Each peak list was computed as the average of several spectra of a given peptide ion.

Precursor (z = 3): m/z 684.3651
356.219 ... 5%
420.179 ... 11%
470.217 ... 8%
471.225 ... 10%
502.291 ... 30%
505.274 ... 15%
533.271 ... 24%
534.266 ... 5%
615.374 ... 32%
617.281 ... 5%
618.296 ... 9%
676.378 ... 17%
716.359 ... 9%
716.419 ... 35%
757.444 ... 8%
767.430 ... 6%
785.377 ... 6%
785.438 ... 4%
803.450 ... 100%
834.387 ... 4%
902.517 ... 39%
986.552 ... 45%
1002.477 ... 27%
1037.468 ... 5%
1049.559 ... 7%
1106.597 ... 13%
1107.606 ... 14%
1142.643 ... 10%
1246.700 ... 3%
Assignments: y4 (502.291); y5 +L (615.374); y6 +T (716.419); y7 +S (803.450); y8 +V (902.517); y10 +GF (1106.597); b4 (420.179); b5 +I (533.271); b10 (1002.477); y3-NH3 (356.219); y7-H2O (785.438); a5 (505.274); PDSLG internal (470.217); PDSLGF internal (617.281); b5 M+1 (534.266); y10 M+1 (1107.606)
Candidates:
1. FTGNIPDSLGFVSTLEVVR (very strong, 99%)
Formula: C93H147N23O29
Calculated mass: 2050.0735 Da
Intensity explained: 72%
Bonds covered: 9 of 18

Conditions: The biological source of the sample is Zea mays. The experiment used CID for fragmentation.